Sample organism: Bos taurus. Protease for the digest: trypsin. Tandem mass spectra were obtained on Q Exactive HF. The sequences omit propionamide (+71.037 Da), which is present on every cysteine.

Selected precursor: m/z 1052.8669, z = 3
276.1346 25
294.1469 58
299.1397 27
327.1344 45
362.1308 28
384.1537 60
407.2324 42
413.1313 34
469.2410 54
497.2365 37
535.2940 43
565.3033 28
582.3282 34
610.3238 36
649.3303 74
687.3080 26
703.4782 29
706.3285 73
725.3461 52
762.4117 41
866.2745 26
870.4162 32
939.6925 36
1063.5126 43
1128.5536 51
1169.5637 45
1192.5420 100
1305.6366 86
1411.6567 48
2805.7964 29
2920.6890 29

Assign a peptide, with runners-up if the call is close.
1. YYGILDPSM(ox)IANGLITLIEDDALNGAIM(ox)K (prob. 99%)

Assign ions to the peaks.
294.1469 (y2+), 299.1397 (a2+), 327.1344 (b2+), 384.1537 (b3+), 407.2324 (y3+), 469.2410 (a4+), 497.2365 (b4+), 535.2940 (y5+), 582.3282 (a5+), 610.3238 (b5+), 649.3303 (y6+), 725.3461 (b6+), 762.4117 (y7+), 1063.5126 (y10+), 1128.5536 (y11-CH4SO+), 1169.5637 (b10+), 1192.5420 (y11+), 1305.6366 (y12+), 1411.6567 (b13+)

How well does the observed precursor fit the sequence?
Theoretical m/z 1052.8663; mass error +0.6 ppm.